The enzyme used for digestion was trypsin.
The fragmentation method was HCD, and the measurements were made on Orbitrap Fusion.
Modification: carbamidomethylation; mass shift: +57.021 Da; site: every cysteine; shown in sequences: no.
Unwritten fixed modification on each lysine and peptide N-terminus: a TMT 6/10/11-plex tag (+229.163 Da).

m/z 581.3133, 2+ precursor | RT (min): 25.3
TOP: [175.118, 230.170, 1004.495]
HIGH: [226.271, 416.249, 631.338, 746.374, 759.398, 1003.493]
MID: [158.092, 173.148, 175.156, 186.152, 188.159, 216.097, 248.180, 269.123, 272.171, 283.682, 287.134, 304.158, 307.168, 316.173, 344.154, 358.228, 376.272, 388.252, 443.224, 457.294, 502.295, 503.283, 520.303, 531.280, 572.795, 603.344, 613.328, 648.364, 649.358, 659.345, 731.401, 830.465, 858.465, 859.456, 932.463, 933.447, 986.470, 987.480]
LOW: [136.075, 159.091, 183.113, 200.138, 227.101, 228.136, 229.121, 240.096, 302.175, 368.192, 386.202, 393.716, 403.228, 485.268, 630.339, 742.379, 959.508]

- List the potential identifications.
  WSQQVER
ID confidence: 99%
Alternative assignments: none

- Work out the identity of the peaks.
  y1 = 175.118, whole tag = 230.170, b4 = 759.398, b3 = 631.338, y6 = 746.374, b1 = 416.249, b2 = 503.283, y1-NH3 = 158.092, b5 = 858.465, SQQ internal = 344.154, a1 = 388.252, y2-NH3 = 287.134, y5 = 659.345, a4 = 731.401, SQ internal = 216.097, a5 = 830.465, SQQV internal = 443.224, y2 = 304.158, precursor-NH3++ = 572.795, b3-H2O = 613.328, a3 = 603.344, y3 = 403.228, b2-H2O = 485.268, imm. W = 159.091, QV-CO internal = 200.138, QV internal = 228.136, y3-NH3 = 386.202